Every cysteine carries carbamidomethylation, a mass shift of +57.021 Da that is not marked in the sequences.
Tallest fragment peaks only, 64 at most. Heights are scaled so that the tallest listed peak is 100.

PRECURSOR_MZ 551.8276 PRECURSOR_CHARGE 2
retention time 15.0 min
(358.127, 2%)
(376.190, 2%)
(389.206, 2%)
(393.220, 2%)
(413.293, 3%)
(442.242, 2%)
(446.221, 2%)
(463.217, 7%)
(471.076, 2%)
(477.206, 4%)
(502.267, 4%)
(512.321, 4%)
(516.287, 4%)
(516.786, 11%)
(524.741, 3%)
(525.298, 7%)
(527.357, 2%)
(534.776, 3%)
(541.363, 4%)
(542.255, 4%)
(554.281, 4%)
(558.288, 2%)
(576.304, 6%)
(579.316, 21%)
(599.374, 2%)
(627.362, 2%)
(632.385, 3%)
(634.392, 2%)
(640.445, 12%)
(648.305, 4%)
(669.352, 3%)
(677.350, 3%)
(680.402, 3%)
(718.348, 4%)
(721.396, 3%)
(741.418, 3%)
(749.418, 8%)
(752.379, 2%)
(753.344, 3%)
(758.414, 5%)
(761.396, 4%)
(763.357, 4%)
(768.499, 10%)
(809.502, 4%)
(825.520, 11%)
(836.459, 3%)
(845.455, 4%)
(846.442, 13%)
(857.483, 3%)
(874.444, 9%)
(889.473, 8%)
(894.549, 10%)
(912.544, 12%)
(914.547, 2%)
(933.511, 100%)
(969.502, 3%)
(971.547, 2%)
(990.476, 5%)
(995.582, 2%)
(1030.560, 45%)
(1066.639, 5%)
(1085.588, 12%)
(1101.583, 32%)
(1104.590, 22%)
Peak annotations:
ion	m/z
y5	463.22
b5	527.36
y6-H2O	558.29
y6	576.30
b6	640.45
y7	677.35
y8-H2O	758.41
b7	768.50
b8	825.52
y9-H2O	857.48
b9-H2O	894.55
b9	912.54
b10-H2O	995.58
Best candidate: KVVVTIQGSTA
Probability correct: 0.99
Modifications: none
Formula: C48H87N13O16
Precursor error: +1.2 ppm
Matched intensity: 17%
Bonds covered: 6 of 10
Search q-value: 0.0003

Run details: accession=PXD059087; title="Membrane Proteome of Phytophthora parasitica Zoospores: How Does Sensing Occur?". The sample derives from Phytophthora nicotianae. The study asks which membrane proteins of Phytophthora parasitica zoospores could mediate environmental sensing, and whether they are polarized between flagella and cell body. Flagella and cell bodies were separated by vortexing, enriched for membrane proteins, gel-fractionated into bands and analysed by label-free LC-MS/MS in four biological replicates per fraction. Recorded for this sample: material: zoospore flagella membrane fraction; time: zoospore stage; medium: V8 liquid medium, then 2% water agar for 7 days, zoospores released in water; extract: membrane-enriched (Mem-PER), SDS-PAGE gel band in-gel tryptic digest. The proteins underwent trypsin digestion. The data come from timsTOF Pro.